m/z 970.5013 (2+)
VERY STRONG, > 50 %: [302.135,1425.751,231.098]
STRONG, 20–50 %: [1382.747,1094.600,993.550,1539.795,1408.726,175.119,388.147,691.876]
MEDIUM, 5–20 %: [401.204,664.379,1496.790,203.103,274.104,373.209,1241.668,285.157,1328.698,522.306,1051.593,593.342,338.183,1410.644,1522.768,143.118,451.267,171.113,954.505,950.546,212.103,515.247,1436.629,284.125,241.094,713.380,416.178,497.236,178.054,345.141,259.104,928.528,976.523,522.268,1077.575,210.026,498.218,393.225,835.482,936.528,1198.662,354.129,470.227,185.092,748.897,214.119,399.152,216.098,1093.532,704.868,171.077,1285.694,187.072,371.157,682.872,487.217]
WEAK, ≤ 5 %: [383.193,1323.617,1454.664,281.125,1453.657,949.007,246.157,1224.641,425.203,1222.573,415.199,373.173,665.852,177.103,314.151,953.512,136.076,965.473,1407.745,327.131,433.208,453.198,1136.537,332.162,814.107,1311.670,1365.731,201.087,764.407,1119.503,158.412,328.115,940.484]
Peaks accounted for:
175.119  y1 +R
338.183  y2 +Y
451.267  y3 +L
522.306  y4 +A
593.342  y5 +A
664.379  y6 +A
835.482  y7 +K(carb)
936.528  y8 +T
993.550  y9 +G
1094.600  y10 +T
1241.668  y11 +F
1328.698  y12 +S
1425.751  y13 +P
713.380  y13^2+
1539.795  y14 +N
231.098  b2 +TE
302.135  b3 +A
401.204  b4 +V
515.247  b5 +N
976.523  y9-17
1077.575  y10-17
1224.641  y11-17
1311.670  y12-17
1407.745  y13-18
1408.726  y13-17
704.868  y13-17^2+
1522.768  y14-17
284.125  b3-18
383.193  b4-18
497.236  b5-18
498.218  b5-17
203.103  a2
373.209  a4
143.118  AV-28 internal
171.113  AV internal
185.092  PS internal
201.087  EA internal
212.103  NP internal
214.119  VN internal
285.157  AVN internal
314.151  PSF-18 internal
332.162  PSF internal
433.208  PSFT internal
136.076  imm Y
Shortlist:
1. TEAVNPSFTGTK(carb)AAALYR [90%]
Mods: carbamylation on K12
Formula: C85H134N24O28
Theoretical neutral mass: 1938.9799 Da
Precursor error: +4.2 ppm
Explained intensity: 63%
Bond coverage: 16 of 17
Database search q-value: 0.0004
Protein: Mannosylglycerate hydrolase MGH1-like glycoside hydrolase domain-containing protein (NITINOP_0664, A0A0S4KMP4)
Species: Candidatus Nitrospira
Measured neutral mass: 1938.988 Da
Order not shown by the fragments: T1-E2

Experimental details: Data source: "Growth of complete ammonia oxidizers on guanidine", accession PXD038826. Material from Candidatus Nitrospira inopinata was analysed. Protease used: trypsin. Setup: Q Exactive HF, HCD.